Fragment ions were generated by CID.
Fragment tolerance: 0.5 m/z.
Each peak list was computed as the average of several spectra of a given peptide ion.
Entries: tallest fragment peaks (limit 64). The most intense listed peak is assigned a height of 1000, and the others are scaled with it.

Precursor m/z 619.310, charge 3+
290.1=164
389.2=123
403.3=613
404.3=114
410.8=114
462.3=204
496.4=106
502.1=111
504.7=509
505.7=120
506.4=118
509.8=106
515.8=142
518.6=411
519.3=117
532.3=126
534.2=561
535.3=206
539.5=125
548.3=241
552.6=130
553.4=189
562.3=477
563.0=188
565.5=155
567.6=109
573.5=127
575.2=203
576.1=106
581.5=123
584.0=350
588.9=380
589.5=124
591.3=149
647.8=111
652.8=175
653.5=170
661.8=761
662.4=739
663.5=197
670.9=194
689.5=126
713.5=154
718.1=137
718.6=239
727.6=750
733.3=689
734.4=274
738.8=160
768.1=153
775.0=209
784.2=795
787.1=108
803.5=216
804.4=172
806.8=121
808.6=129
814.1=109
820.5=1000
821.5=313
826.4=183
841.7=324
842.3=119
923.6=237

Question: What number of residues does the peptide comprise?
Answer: Its length is 16 residues.

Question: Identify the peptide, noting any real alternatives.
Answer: GHQVILC(cam)DLSAQMIDR
Estimated confidence: 99%

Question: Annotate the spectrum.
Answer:
820.5 y7+
784.2 b14++
661.8 b12++ or y11++
727.6 b13++
662.4 y5+
733.3 y6+
403.3 y3+
534.2 y4+
562.3 b10++
518.6 b9++
841.7 b15++
821.5 y7+ iso1
734.4 y6+ iso1
923.6 b8+
462.3 b8++
663.5 y5+ iso1
290.1 y2+
718.1 y12++
808.6 b7+

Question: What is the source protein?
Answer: tRNA 5-carboxymethoxyuridine methyltransferase (cmoM, P36566), residues 66 to 81.

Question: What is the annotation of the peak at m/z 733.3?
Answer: At m/z 733.3: y6+, corresponding to the last 6 residues (AQMIDR), charge 1+.

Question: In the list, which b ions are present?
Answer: b7, b8, b9, b10, b13, b14 and b15.

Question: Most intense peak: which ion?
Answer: m/z 820.5 is y7+: the last 7 residues (SAQMIDR), charge 1+.